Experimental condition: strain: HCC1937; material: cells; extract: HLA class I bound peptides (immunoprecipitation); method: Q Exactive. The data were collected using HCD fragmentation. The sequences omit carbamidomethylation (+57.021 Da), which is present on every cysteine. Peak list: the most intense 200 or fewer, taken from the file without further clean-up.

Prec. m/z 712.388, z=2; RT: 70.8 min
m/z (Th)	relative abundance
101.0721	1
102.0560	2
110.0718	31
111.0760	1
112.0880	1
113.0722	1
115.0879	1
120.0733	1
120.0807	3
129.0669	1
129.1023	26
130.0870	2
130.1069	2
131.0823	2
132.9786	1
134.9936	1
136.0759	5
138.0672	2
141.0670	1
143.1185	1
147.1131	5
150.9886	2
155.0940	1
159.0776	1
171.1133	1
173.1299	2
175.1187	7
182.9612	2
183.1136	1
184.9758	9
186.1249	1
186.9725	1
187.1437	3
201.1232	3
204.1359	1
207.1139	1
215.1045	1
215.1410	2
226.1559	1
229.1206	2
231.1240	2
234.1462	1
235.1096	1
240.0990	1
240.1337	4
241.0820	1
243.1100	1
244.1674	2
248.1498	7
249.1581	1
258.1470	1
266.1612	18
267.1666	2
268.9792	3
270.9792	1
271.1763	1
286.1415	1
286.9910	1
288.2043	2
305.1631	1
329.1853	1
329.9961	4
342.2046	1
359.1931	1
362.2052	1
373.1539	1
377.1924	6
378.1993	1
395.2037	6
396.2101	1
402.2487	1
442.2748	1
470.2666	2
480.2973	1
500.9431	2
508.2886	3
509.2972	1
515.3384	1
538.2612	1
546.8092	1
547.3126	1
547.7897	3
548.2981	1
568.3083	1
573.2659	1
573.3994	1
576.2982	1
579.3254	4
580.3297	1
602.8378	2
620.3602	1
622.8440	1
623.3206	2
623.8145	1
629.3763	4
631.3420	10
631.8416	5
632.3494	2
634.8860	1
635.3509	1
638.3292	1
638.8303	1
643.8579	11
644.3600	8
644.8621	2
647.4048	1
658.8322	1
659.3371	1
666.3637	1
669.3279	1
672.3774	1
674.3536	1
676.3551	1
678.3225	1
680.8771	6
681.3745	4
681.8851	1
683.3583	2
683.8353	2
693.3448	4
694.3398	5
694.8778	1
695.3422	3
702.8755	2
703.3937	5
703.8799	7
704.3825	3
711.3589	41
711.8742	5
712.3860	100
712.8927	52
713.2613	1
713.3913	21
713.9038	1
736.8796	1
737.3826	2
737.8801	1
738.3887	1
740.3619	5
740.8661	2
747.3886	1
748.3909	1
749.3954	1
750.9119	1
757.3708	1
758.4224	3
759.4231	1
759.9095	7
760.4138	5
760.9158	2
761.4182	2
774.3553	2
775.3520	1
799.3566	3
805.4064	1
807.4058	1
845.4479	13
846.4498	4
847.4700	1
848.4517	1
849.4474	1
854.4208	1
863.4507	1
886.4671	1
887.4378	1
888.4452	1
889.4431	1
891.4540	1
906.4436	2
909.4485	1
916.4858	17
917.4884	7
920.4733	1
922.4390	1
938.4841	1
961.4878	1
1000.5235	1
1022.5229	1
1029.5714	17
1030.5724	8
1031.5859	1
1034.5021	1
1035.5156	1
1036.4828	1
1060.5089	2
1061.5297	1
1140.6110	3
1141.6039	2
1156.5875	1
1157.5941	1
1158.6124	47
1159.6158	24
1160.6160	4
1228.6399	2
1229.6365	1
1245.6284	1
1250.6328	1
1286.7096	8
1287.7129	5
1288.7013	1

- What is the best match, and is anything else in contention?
  HKELASENINLR
Estimated probability: 0.99

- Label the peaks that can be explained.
  y_1 175.1187; y_2 288.2043; y_3 402.2487; y_5 629.3763; y_6 758.4224; y_7 845.4479; y_8 916.4858; y_9 1029.5714; y_10 1158.6124; y_11 1286.7096; y_11++ 643.8579; b_2 266.1612; b_3 395.2037; b_4 508.2886; b_5 579.3254; b_6 666.3637; b_8 909.4485; b_9 1022.5229; y_2-NH3 271.1763; y_10-H2O 1140.6110; y_11-NH3++ 635.3509; b_2-H2O 248.1498; b_3-H2O 377.1924; a_4 480.2973; parent-NH3++ 703.8799; parent++ 712.3860; int AS-CO 131.0823; int AS-H2O 141.0670; int AS 159.0776; int KE-H2O 240.1337; int KE 258.1470; immonium E 102.0560; immonium H 110.0718; immonium R-NH3 112.0880; immonium H M+1 111.0760; b_2 M+1 267.1666; b_3-H2O M+1 378.1993; b_3 M+1 396.2101; b_5 M+1 580.3297; y_11++ M+1 644.3600; y_11++ M+2 644.8621; parent-NH3++ M+1 704.3825; parent++ M+1 712.8927; parent++ M+2 713.3913; y_6 M+1 759.4231; y_7 M+1 846.4498; y_8 M+1 917.4884; y_9 M+1 1030.5724; y_10 M+1 1159.6158; y_10 M+2 1160.6160; y_11 M+1 1287.7129

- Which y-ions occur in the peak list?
  y1, y2, y3, y5, y6, y7, y8, y9, y10 and y11.

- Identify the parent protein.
  Pleckstrin homology-like domain family B member 2 (PHLDB2, Q86SQ0), residues 226 to 237.

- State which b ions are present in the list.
  b2, b3, b4, b5, b6, b8 and b9.

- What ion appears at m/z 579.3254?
  That peak, m/z 579.3254, is b_5: the first 5 residues (HKELA), charge 1+.